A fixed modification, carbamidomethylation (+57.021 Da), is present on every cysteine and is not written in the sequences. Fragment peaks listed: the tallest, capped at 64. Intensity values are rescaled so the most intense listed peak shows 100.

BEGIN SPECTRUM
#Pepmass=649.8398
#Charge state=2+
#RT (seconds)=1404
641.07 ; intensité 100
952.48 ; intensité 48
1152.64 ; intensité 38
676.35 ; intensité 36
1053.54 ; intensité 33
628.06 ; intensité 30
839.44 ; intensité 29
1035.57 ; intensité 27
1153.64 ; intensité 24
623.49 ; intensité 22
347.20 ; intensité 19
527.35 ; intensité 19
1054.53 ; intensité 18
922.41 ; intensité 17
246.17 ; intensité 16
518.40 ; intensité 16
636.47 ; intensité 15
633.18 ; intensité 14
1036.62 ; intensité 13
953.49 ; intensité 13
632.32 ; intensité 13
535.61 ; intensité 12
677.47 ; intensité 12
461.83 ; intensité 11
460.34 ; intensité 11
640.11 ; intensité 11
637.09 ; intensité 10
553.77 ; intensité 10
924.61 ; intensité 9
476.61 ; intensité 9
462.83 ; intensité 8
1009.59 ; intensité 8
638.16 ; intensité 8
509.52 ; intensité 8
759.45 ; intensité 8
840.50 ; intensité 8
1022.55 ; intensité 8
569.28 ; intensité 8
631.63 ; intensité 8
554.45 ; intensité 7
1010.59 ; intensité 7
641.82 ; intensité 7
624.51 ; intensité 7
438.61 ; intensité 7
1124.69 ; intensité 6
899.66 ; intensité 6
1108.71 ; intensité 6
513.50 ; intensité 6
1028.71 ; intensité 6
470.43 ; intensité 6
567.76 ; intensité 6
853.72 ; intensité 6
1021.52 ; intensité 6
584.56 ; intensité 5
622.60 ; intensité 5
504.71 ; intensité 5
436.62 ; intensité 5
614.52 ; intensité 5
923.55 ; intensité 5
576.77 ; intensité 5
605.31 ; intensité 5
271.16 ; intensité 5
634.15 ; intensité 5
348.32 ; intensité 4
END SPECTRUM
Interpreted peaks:
mz,ion
246.17,y2
347.20,y3
460.34,y4
623.49,y5
899.66,y7
1028.71,y8
271.16,b3
676.35,b6
839.44,b7
952.48,b8
1053.54,b9
527.35,b9^2+
1152.64,b10
605.31,y5-18
1035.57,b9-18
1124.69,a10
641.07,parent-18^2+
624.51,y5 isotope
677.47,b6 isotope
840.50,b7 isotope
953.49,b8 isotope
1036.62,b9-18 isotope
1054.53,b9 isotope
1153.64,b10 isotope
Best candidate: GGREFEYLTVK, probability 99%
Modifications: none; Share of listed intensity explained: 60%; Protein's organism: Trypanosoma brucei; Measured neutral mass: 1297.665 Da; Residues whose order the peaks leave open: G1-R3, F5-E6

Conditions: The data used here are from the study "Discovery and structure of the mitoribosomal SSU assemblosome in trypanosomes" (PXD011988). Organism: Trypanosoma brucei brucei TREU927. The sample: strain: TREU927; material: affinity-purified mitoribosomal small subunit assembly intermediate. Proteins were digested with trypsin. Recorded on LTQ Orbitrap Elite. Expect fragment mass errors of up to 0.5 m/z.